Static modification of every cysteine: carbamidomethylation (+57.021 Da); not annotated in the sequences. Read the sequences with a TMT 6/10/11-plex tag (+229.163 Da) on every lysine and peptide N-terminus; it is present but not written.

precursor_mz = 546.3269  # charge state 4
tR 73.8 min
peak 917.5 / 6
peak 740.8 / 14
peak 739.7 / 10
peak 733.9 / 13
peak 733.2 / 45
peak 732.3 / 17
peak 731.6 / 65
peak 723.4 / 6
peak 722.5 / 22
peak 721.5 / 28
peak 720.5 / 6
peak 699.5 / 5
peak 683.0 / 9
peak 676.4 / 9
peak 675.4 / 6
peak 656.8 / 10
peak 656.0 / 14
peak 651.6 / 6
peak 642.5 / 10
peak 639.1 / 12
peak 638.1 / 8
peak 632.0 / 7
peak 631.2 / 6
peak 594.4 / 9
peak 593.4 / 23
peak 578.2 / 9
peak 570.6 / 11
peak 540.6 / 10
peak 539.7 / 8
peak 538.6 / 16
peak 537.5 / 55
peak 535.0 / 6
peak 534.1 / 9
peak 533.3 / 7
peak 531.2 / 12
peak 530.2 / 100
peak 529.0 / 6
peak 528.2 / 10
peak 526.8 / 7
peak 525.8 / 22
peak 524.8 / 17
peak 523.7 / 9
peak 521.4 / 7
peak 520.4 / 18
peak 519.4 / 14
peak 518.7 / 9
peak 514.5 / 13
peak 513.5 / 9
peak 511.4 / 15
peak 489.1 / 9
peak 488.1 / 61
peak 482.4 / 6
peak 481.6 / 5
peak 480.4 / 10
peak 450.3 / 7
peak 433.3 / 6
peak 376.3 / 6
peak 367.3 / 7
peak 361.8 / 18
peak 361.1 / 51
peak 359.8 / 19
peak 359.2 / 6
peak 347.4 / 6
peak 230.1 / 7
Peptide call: HLLQPPPRPAQPTSGK - high
Modifications: only the fixed ones
Elemental formula: C93[13C]8H166N26[15N]2O25
Calculated mass: 2181.2788 Da
Precursor error: -0.1 ppm
From protein: Integrator complex subunit 9 (INTS9, Q9NV88)
Protein positions: 551-566
Precursor neutral mass: 2181.278 Da
Order taken from the database: P6-P9, A10-Q11, P12-T13
Fragment ions:
| m/z | ion |
|---|---|
| 376.3 | y1 |
| 433.3 | y2 |
| 520.4 | y3 |
| 359.8 | y5++ |
| 917.5 | y7 |
| 683.0 | y11++ |
| 731.6 | y12++ |
| 488.1 | y12+++ |
| 367.3 | b1 |
| 480.4 | b2 |
| 593.4 | b3 |
| 721.5 | b4 |
| 361.1 | b4++ |
| 733.2 | b11++ |
| 521.4 | y3 13C |
| 594.4 | b3 13C |

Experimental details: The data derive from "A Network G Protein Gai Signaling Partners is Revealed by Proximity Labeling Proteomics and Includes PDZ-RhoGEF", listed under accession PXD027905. Source species: Homo sapiens. Peptides were generated by digestion with trypsin. The fragmentation method was CID, and the measurements were made on Orbitrap Fusion. Fragment masses are of low resolution, good to about 0.5 m/z.